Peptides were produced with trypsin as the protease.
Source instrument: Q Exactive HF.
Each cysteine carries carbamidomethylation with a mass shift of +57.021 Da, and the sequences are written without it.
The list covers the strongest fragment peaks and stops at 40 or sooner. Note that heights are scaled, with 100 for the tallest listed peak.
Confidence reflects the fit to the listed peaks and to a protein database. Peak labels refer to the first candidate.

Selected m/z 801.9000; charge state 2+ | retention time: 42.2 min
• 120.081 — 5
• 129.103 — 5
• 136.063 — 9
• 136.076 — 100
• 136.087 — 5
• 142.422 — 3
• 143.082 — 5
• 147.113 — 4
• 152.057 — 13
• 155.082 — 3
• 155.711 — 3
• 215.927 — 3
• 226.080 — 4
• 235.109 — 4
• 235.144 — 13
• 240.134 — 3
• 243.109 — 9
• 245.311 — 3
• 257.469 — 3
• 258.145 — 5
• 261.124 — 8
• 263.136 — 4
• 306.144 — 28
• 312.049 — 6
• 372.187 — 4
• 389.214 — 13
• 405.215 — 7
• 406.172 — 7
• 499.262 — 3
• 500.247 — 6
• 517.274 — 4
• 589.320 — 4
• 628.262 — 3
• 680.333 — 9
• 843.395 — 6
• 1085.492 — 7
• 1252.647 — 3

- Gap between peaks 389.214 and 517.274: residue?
  Observed 128.060, residue mass 128.059, matched to glutamine (Q).

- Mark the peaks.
  147.113: y1 +K, 389.214: y3 +NQ, 517.274: y4 +Q, 680.333: y5 +Y, 843.395: y6 +Y, 1085.492: y8 +NQ, 143.082: b2 +AA, 306.144: b3 +Y, 405.215: b4 +V, 129.103: y1-H2O, 258.145: y2-NH3, 372.187: y3-NH3, 499.262: y4-H2O, 500.247: y4-NH3, 235.109: internal-AY, 235.144: internal-YV-CO, 243.109: internal-NQ, 263.136: internal-YV, 406.172: internal-NQY, 136.076: immonium Y

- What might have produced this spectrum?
  AAYVLNQYYQNQK [very strong]